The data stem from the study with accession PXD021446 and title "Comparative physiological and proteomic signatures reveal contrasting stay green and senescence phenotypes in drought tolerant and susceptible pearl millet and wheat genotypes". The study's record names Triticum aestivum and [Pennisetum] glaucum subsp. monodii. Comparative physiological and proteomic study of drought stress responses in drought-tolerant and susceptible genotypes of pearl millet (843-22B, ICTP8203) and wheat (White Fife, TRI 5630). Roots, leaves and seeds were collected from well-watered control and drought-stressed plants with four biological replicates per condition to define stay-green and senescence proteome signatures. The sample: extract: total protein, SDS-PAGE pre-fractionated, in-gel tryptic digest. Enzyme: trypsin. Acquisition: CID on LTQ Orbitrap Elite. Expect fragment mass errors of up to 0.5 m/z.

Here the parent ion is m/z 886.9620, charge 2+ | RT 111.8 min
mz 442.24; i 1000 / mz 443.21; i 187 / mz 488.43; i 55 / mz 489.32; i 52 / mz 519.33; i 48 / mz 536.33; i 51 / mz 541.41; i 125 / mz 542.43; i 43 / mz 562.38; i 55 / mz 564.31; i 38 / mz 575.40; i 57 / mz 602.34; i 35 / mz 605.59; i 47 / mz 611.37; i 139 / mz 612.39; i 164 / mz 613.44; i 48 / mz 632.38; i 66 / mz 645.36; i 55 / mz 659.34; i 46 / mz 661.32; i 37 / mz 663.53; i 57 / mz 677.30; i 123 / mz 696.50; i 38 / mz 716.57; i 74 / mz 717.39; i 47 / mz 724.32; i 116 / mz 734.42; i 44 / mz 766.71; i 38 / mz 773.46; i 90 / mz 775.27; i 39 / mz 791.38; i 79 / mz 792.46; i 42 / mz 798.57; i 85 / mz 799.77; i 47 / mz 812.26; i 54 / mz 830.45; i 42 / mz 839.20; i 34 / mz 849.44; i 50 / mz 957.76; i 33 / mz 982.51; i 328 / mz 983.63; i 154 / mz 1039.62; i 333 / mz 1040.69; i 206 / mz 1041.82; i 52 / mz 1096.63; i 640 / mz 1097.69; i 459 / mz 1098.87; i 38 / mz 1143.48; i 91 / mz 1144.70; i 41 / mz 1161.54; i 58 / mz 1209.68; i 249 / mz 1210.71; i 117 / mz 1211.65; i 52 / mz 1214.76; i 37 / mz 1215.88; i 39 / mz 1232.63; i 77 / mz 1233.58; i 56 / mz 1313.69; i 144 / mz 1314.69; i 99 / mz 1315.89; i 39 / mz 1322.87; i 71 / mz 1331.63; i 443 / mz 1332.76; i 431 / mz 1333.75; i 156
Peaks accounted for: 442.24 -> y4, 541.41 -> y5 +V, 612.39 -> y6 +A, 798.57 -> y7 +W, 982.51 -> y9 +PS, 1039.62 -> y10 +G, 1096.63 -> y11 +G, 1209.68 -> y12 +L, 1322.87 -> y13 +L, 564.31 -> b5, 677.30 -> b6 +L, 734.42 -> b7 +G, 791.38 -> b8 +G, 1161.54 -> b11 +PSW, 1232.63 -> b12 +A, 1331.63 -> b13 +V, 659.34 -> b6-H2O, 773.46 -> b8-H2O, 1143.48 -> b11-H2O, 1313.69 -> b13-H2O, 536.33 -> a5, 443.21 -> y4 isotope, 542.43 -> y5 isotope, 613.44 -> y6 isotope, 792.46 -> b8 isotope, 799.77 -> y7 isotope, 983.63 -> y9 isotope, 1040.69 -> y10 isotope, 1097.69 -> y11 isotope, 1210.71 -> y12 isotope, 1233.58 -> b12 isotope, 1314.69 -> b13-H2O isotope, 1332.76 -> b13 isotope
First choice: DGMFLLGGPSWAVPLGR
Est. probability: 0.99
Modified residues: none | Mass error: +0.8 ppm | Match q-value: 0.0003 | From protein: Peroxidase (CFC21_104957, A0A9R1MBS5) | Protein positions: 128-144 | Residues the ladder does not order: D1-F4, P9-S10, P14-R17